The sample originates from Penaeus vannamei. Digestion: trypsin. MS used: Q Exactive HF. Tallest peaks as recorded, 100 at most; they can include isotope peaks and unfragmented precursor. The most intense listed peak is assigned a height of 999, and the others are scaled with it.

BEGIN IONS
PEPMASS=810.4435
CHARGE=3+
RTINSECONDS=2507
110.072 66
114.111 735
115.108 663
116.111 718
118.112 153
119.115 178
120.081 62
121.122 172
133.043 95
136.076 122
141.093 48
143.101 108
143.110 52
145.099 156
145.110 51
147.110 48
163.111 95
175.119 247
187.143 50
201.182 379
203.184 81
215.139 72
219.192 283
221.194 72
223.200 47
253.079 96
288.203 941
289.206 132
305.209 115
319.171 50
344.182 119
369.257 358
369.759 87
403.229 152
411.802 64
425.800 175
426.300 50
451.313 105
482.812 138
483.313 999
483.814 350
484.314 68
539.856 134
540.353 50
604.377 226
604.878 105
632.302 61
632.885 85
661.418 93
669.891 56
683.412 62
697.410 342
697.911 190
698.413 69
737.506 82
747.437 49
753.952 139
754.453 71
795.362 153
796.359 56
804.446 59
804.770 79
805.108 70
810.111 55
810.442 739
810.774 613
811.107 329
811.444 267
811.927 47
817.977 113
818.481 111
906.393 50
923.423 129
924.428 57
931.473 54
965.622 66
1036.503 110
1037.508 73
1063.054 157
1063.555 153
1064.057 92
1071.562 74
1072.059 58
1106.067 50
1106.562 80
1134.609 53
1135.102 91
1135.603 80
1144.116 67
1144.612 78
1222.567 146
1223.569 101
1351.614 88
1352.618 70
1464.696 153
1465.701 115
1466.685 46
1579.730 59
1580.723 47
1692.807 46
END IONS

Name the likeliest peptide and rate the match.
[iTRAQ8plex]-K[iTRAQ8plex]IDIEGELQYNDDLR, very high, 99%

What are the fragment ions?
{"114.111": "tag reporter", "115.108": "tag reporter", "116.111": "tag reporter", "118.112": "tag reporter", "119.115": "tag reporter", "121.122": "tag reporter", "136.076": "immonium Y", "175.119": "y1", "288.203": "y2", "289.206": "y2 M+1", "369.257": "b1 2+", "369.759": "b1 2+ M+1", "403.229": "y3", "425.800": "b2 2+", "426.300": "b2 2+ M+1", "483.313": "b3 2+", "483.814": "b3 2+ M+1", "484.314": "b3 2+ M+2", "539.856": "b4 2+", "540.353": "b4 2+ M+1", "604.377": "b5 2+", "604.878": "b5 2+ M+1", "632.302": "y5", "632.885": "b6 2+", "697.410": "b7 2+", "697.911": "b7 2+ M+1", "698.413": "b7 2+ M+2", "737.506": "b1", "753.952": "b8 2+", "754.453": "b8 2+ M+1", "795.362": "y6", "796.359": "y6 M+1", "804.446": "parent-H2O 3+", "804.770": "parent-NH3 3+", "805.108": "parent-NH3 3+ M+1", "810.442": "parent 3+", "810.774": "parent 3+ M+1", "811.107": "parent 3+ M+2", "811.444": "parent 3+ M+3", "817.977": "b9 2+", "818.481": "b9 2+ M+1", "906.393": "y7-NH3", "923.423": "y7", "924.428": "y7 M+1", "965.622": "b3", "1036.503": "y8", "1037.508": "y8 M+1", "1063.054": "b13-NH3 2+", "1063.555": "b13-NH3 2+ M+1", "1064.057": "b13-NH3 2+ M+2", "1071.562": "b13 2+", "1072.059": "b13 2+ M+1", "1222.567": "y10", "1223.569": "y10 M+1", "1351.614": "y11", "1352.618": "y11 M+1", "1464.696": "y12", "1465.701": "y12 M+1", "1579.730": "y13", "1580.723": "y13 M+1", "1692.807": "y14"}

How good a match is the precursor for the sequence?
m/z (calc) = 810.4426; error = +1.1 ppm.

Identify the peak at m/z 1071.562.
m/z: 1071.562 | Ion: b13 2+ | Description: the first 13 residues (KIDIEGELQYNDD), charge 2+

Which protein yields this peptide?
Beta-1,3-glucan-binding protein (C7M84_006714, A0A3R7PKG4), residues 2927 to 2941.

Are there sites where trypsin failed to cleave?
The chain stayed uncut after K1, which makes 1.